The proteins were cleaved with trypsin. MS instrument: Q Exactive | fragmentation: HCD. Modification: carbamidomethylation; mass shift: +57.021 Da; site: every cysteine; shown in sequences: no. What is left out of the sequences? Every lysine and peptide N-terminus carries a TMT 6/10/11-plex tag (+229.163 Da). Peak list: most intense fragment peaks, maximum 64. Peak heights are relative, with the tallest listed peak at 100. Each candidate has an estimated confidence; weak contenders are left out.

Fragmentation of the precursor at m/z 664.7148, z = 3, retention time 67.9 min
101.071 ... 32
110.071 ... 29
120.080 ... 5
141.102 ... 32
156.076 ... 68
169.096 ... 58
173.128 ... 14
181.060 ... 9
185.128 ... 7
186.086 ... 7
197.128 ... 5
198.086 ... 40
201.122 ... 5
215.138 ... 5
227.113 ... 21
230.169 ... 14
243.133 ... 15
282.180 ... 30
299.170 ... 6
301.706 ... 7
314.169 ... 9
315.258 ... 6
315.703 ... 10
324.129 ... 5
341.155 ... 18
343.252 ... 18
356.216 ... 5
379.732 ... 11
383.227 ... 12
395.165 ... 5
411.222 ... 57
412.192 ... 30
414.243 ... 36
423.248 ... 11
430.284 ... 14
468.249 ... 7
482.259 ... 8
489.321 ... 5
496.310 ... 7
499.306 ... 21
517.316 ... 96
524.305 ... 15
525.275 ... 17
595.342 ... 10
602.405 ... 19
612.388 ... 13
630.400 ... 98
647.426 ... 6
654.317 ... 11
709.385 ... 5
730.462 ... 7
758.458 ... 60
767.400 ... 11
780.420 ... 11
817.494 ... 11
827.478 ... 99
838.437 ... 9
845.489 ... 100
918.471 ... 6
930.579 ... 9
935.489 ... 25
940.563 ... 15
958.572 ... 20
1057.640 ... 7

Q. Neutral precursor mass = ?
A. That works out to 1991.123 Da: (m/z − 1.00728) × 3.

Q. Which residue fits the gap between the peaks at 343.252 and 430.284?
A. The two peaks differ by 87.032; this matches serine (S), residue mass 87.032.

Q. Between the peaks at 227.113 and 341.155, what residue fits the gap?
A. The difference is 114.042, which corresponds to asparagine (N), residue mass 114.043.

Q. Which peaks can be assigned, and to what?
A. 156.076 (y1 +H), 227.113 (y2 +A), 341.155 (y3 +N), 412.192 (y4 +A), 525.275 (y5 +I), 654.317 (y6 +E), 767.400 (y7 +L), 838.437 (y8 +A), 935.489 (y9 +P), 468.249 (y9++), 343.252 (b1 +I), 430.284 (b2 +S), 517.316 (b3 +S), 630.400 (b4 +I), 758.458 (b5 +Q), 845.489 (b6 +S), 958.572 (b7 +I), 1057.640 (b8 +V), 324.129 (y3-NH3), 395.165 (y4-NH3), 198.086 (y4-NH3++), 918.471 (y9-NH3), 499.306 (b3-H2O), 612.388 (b4-H2O), 827.478 (b6-H2O), 940.563 (b7-H2O), 315.258 (a1), 489.321 (a3), 602.405 (a4), 730.462 (a5), 817.494 (a6), 930.579 (a7), 141.102 (int(PA-CO)), 169.096 (int(PA)), 173.128 (int(SI-CO)), 185.128 (int(AL)), 186.086 (int(AN)), 197.128 (int(VP)), 201.122 (int(SI)), 215.138 (int(LE-CO)), 243.133 (int(LE)), 282.180 (int(PAL)), 299.170 (int(IAN)), 314.169 (int(ALE)), 356.216 (int(LEI)), 411.222 (int(PALE)), 524.305 (int(PALEI)), 595.342 (int(PALEIA)), 101.071 (Imm-Q), 110.071 (Imm-H), 230.169 (whole tag)

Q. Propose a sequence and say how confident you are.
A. ISSIQSIVPALEIANAH (99%)

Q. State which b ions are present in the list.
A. b1, b2, b3, b4, b5, b6, b7 and b8.

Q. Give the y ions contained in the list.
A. y1, y2, y3, y4, y5, y6, y7, y8 and y9.

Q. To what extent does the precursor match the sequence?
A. That is an error of -1.4 ppm, since the calculated m/z is 664.7158.

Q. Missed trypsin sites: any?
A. Count: 0.